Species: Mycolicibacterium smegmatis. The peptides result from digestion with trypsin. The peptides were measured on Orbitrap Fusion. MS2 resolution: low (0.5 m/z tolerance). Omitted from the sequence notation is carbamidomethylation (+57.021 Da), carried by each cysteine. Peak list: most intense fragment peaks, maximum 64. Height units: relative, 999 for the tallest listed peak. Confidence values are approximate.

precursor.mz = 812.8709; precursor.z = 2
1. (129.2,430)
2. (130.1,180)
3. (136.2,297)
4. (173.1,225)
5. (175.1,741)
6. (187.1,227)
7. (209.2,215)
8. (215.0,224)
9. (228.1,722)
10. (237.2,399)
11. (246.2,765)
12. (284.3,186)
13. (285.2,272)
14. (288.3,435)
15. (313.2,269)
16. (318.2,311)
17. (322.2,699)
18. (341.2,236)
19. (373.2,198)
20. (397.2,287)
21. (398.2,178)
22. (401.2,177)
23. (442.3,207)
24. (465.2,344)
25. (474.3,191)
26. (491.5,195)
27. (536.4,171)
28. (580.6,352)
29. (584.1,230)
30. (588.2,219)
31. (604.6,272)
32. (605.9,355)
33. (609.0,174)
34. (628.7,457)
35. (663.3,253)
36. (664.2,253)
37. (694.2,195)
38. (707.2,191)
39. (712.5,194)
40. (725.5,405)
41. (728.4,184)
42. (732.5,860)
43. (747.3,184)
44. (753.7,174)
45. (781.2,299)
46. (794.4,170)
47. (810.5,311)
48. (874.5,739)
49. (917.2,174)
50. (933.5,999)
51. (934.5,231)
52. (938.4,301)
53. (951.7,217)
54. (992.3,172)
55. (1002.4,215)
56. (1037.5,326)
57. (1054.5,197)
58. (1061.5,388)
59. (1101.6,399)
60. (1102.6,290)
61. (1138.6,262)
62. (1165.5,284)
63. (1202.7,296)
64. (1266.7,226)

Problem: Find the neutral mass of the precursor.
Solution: 1623.727 Da, found by subtracting 1.00728 from the m/z and multiplying the difference by 2.

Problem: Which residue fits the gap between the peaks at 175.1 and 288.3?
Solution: The peaks are 113.2 apart, matching leucine or isoleucine (L/I) with residue mass 113.1.

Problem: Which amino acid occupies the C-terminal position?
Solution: Residue: arginine (R).

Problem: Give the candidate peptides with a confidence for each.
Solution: SGTLTYQM[+15.9949]M[+15.9949]YELR
Confidence: 99%

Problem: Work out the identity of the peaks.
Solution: 136.2 is immonium Y, 175.1 is y1, 228.1 is b3-H2O, 246.2 is b3, 288.3 is y2, 341.2 is b4-H2O, 442.3 is b5-H2O, 874.5 is y6, 1002.4 is y7, 1165.5 is y8, 1266.7 is y9

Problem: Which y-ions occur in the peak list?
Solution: y1, y2, y6, y7, y8 and y9.

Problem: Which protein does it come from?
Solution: Succinate--CoA ligase [ADP-forming] subunit alpha (sucD, A0R3M3), residues 165 to 177.

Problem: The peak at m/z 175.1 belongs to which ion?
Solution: The m/z 175.1 peak is y1, meaning the last residue (R), charge 1+.